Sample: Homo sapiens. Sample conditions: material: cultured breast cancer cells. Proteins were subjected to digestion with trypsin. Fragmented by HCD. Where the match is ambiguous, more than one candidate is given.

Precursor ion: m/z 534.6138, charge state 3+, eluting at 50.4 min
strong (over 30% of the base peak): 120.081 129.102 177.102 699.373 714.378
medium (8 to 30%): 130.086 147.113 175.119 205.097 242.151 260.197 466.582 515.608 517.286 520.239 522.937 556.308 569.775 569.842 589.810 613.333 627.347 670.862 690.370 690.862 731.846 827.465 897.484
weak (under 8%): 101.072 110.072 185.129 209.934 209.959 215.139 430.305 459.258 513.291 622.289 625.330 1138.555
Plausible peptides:
- GFGSDLKNSHEAVLK	secure, 99%
Modifications: none; Molecular formula: C70H112N20O23; Monoisotopic mass: 1600.8209 Da; Mass error: -0.8 ppm; Bond coverage: 10 of 14; Protein match: Tyrosine-protein kinase Fer (FER, P16591); Location: 2-16; Precursor neutral mass: 1600.820 Da
Matched peaks:
177.10  a2
699.37  y13^2+
120.08  imm F
129.10  y1-H2O
205.10  b2
147.11  y1
260.20  y2
515.61  y14^3+
130.09  y1-NH3
670.86  y12^2+
897.48  y8
690.37  y13-H2O^2+
466.58  y13^3+
627.35  y11^2+
690.86  y13-NH3^2+
110.07  imm H
513.29  y9^2+
622.29  b12^2+
430.31  y4